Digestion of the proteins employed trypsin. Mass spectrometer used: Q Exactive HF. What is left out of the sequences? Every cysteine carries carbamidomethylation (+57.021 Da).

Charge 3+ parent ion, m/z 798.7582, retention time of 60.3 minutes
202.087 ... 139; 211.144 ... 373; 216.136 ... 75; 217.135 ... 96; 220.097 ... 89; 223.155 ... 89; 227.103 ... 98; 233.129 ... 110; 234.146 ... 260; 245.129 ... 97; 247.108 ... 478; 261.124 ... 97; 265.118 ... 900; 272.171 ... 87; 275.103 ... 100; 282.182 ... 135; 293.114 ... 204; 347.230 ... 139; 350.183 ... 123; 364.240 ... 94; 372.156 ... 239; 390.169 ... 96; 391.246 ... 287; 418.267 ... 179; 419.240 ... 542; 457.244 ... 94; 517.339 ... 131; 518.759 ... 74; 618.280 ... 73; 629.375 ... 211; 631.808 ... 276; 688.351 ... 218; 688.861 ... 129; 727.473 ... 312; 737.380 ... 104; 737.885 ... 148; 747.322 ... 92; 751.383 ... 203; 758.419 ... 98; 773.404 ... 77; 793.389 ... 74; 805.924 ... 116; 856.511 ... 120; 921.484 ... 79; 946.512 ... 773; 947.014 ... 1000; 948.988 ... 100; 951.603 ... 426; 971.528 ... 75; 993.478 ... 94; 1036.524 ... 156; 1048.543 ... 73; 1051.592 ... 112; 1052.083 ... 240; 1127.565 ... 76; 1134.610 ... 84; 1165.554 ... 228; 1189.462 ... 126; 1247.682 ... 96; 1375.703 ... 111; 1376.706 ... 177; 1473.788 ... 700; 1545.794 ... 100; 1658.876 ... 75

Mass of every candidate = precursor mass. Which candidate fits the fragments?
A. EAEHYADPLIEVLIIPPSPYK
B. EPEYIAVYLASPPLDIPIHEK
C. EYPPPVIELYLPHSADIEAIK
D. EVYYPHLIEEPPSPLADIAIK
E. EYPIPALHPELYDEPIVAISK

Answer: E

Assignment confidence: very strong, 99%
Peak labels: 211.144 int PI | 216.136 y2-H2O | 227.103 int PE | 233.129 int YP-CO | 234.146 y2 | 261.124 int YP | 265.118 a2 | 275.103 b2-H2O | 282.182 int IPA | 293.114 b2 | 347.230 y3 | 364.240 y7++ | 372.156 b3-H2O | 390.169 b3 | 418.267 y4 | 419.240 int PALH | 517.339 y5 | 618.280 int PELYD | 629.375 int PIPALH | 688.861 y12++ | 727.473 y7 | 747.322 int PELYDE | 805.924 y14++ | 856.511 y8 | 921.484 b8 | 946.512 y17++ | 947.014 y17++ isotope | 971.528 y9 | 1051.592 y19++ | 1134.610 y10 | 1247.682 y11 | 1376.706 y12 | 1473.788 y13